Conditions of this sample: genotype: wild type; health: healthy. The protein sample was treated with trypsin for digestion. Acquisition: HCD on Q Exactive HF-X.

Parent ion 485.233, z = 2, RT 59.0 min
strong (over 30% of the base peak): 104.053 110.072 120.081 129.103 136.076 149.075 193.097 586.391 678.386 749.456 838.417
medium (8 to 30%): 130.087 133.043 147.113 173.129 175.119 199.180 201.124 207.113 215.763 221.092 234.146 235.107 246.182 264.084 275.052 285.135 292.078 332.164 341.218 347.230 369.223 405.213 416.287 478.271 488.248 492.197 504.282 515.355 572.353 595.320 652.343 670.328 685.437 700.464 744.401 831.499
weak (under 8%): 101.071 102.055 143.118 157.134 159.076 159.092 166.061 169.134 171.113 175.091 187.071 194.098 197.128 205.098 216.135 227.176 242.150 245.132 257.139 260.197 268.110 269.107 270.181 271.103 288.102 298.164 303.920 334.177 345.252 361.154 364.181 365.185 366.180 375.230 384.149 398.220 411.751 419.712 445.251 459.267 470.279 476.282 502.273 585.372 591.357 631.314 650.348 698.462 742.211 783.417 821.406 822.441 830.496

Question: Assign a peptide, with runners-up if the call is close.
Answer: MC[+57.0215]SLMLSK (prob. 99%)

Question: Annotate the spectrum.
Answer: 104.053 (immonium M) | 129.103 (y1-H2O) | 130.087 (y1-NH3) | 133.043 (immonium C(cam)) | 147.113 (y1) | 216.135 (y2-H2O) | 234.146 (y2) | 264.084 (a2) | 292.078 (b2) | 332.164 (int SLM) | 347.230 (y3) | 361.154 (int C[+57.0215]SL) | 419.712 (y7 2+) | 445.251 (int SLML) | 478.271 (y4) | 492.197 (b4) | 591.357 (y5) | 678.386 (y6) | 838.417 (y7)
Further peaks fit a co-eluting peptide: GYYAVAVVK (2+), giving 221.092 (b2) | 246.182 (y2) | 345.252 (y3) | 416.287 (y4) | 515.355 (y5) | 586.391 (y6) | 749.456 (y7)